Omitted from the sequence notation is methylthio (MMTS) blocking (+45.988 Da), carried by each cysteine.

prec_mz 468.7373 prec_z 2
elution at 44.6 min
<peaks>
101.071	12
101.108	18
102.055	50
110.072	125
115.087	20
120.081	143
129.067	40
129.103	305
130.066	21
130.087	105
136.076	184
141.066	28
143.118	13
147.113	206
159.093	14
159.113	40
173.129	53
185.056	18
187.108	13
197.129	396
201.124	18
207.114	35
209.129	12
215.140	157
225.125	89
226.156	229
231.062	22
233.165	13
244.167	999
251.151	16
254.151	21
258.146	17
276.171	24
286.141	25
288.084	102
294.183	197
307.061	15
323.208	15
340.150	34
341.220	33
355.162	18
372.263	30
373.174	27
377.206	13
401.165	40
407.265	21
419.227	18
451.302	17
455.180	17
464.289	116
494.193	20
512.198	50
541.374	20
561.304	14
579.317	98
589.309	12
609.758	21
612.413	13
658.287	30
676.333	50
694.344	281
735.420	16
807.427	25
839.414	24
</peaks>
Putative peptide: ELDDGLFK (0.99)
Chemical formula: C42H65N9O15; Precursor mass error: +0.0 ppm; Explained intensity: 45%; Backbone bonds with an ion: 7 of 7; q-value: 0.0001; From protein: Peroxisomal hydratase-dehydrogenase-epimerase (FOX2, Q02207); Protein's organism: Saccharomyces cerevisiae; Precursor neutral mass: 935.460 Da; Residues the ladder does not order: none
Labelled peaks: immonium K at 101.108 | a1+ at 102.055 | immonium F at 120.081 | y1-H2O+ at 129.103 | y1-NH3+ at 130.087 | y1+ at 147.113 | a2+ at 215.140 | b2-H2O+ at 225.125 | y2-H2O+ at 276.171 | internal DGL at 286.141 | internal DDG at 288.084 | y2+ at 294.183 | b3-H2O+ at 340.150 | internal LDDG at 401.165 | y3+ at 407.265 | b4-H2O+ at 455.180 | y4+ at 464.289 | b5-H2O+ at 512.198 | y5-H2O+ at 561.304 | y5+ at 579.317 | y6-H2O+ at 676.333 | y6+ at 694.344 | y7+ at 807.427

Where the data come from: Species: Saccharomyces cerevisiae. Conditions of this sample: material: mitochondria; method: Orbitrap Exploris 480, DDA positive mode. enzyme=trypsin.